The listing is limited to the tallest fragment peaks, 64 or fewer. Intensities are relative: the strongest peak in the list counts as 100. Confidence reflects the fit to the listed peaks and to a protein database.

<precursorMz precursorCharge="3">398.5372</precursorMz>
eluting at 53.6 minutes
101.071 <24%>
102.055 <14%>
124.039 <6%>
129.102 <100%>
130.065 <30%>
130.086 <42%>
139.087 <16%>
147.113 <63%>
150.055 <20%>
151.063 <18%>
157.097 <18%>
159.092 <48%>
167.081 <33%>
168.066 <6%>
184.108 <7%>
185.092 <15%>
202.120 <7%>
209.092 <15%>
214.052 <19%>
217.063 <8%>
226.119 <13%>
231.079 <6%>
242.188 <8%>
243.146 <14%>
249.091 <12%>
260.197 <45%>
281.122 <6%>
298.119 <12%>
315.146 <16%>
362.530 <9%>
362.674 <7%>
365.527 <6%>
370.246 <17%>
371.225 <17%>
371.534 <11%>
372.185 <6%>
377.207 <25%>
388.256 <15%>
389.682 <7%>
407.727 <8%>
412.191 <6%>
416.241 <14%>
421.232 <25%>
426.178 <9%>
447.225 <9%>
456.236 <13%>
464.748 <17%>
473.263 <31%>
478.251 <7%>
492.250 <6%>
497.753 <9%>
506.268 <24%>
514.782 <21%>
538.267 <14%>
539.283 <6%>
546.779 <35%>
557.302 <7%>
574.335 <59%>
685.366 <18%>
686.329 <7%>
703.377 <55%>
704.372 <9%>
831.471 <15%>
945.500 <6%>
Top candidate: TM(+15.99)NKEWQLK, 99%
Formula: C52H84N14O16S
Precursor error: -1.1 ppm
Intensity explained: 66%
Backbone bonds with an ion: 8 of 8
Source protein: Cytochrome c oxidase subunit 5A, mitochondrial (COX5A, P00424)
Neutral mass: 1192.590 Da
Identified fragments: 147.113 [y1 +K], 260.197 [y2 +L], 388.256 [y3 +Q], 574.335 [y4 +W], 703.377 [y5 +E], 831.471 [y6 +K], 416.241 [y6²⁺], 473.263 [y7²⁺ +N], 546.779 [y8²⁺ +M(+15.99)], 249.091 [b2 +TM(+15.99)], 129.102 [y1-H2O], 130.086 [y1-NH3], 242.188 [y2-H2O], 370.246 [y3-H2O], 371.225 [y3-NH3], 557.302 [y4-NH3], 685.366 [y5-H2O], 407.727 [y6-NH3²⁺], 464.748 [y7-NH3²⁺], 514.782 [y8-CH4SO²⁺], 538.267 [y8-NH3²⁺], 185.092 [b2-CH4SO], 231.079 [b2-H2O], 377.207 [p-CH4SO³⁺], 243.146 [internal NK], 315.146 [internal WQ], 372.185 [internal NKE], 101.071 [imm. Q], 102.055 [imm. E], 159.092 [imm. W]

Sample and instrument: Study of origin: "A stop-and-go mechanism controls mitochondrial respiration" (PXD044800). This one is from Saccharomyces cerevisiae. Proteolysis was carried out with trypsin. Acquisition instrument: Orbitrap Exploris 480.